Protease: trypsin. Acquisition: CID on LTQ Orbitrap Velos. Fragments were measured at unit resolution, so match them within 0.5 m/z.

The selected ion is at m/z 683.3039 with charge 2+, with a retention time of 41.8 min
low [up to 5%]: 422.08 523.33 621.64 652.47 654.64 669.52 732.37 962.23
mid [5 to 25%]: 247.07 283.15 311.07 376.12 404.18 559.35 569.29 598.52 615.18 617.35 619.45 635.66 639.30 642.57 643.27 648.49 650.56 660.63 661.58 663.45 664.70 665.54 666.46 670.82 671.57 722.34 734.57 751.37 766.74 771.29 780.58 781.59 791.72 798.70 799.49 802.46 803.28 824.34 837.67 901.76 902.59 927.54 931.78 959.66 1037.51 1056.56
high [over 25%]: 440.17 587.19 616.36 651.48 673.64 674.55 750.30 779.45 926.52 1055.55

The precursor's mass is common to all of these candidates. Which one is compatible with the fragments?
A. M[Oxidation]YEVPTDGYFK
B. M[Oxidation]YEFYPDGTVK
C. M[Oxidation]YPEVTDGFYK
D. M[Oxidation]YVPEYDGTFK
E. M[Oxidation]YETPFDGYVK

Candidate B.

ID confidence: 0.99
Ions assigned:
616.36	y6+
926.52	y8+
779.45	y7+
1055.55	y9+
440.17	b3+
750.30	b5+
587.19	b4+
311.07	b2+
780.58	y7+ isotope
927.54	y8+ isotope
1056.56	y9+ isotope
722.34	a5+
283.15	a2+
751.37	b5+ isotope
617.35	y6+ isotope
1037.51	y9-H2O+
404.18	y4+
569.29	b4-H2O+
422.08	b3-H2O+
732.37	b5-H2O+